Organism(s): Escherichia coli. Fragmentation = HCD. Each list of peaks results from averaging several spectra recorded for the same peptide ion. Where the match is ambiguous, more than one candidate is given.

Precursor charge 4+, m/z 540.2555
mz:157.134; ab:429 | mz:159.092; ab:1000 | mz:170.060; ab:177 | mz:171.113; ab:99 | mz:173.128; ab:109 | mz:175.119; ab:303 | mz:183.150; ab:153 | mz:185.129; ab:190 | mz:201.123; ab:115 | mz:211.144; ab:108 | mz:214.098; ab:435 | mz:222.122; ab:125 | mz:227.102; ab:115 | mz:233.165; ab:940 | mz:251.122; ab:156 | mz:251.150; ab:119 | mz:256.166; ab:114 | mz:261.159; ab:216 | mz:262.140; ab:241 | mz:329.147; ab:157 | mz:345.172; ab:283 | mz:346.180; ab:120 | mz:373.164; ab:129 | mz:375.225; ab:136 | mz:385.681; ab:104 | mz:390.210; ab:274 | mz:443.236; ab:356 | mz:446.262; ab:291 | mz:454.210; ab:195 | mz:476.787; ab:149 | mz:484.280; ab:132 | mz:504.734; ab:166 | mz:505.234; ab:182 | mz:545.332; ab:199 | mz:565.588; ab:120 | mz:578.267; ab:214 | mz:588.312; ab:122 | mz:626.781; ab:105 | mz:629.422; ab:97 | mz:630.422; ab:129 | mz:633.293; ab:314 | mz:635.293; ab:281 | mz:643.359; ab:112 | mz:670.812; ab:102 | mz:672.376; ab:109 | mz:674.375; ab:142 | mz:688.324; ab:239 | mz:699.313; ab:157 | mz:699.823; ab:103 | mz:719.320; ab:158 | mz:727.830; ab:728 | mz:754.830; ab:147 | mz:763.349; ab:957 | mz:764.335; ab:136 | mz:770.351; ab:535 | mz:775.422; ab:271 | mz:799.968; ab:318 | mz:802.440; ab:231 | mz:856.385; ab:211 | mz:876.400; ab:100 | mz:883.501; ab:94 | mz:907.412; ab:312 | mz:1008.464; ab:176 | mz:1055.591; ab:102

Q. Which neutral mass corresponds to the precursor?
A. 2156.993 Da = 4 × (m/z − 1.00728).

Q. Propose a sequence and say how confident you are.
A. FIWWAGGANFTHHQDTNR, firm

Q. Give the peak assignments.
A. immonium W = 159.092, y1 = 175.119, a2 = 233.165, b2 = 261.159, int WW-CO = 345.172, int WW-CO iso1 = 346.180, int WW = 373.164, y6(2+) = 385.681, y3 = 390.210, y7(2+) = 454.210, y8(2+) = 504.734, y4 = 505.234, y9(2+) = 578.267, y10-NH3(2+) = 626.781, y5 = 633.293, y10(2+) = 635.293, y11(2+) = 670.812, y12(2+) = 699.313, y12(2+) iso1 = 699.823, y13-NH3(2+) = 719.320, y13(2+) = 727.830, b13(2+) = 763.349, y6 = 770.351, y15(2+) = 856.385, b15-NH3(2+) = 876.400, y7 = 907.412, y8 = 1008.464

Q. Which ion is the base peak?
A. The peak at m/z 159.092 is assigned to immonium W, which represents the immonium ion of tryptophan.

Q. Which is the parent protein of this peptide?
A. Biotin sulfoxide reductase (bisC, P20099), residues 423 to 440.

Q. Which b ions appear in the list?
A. b2 and b13.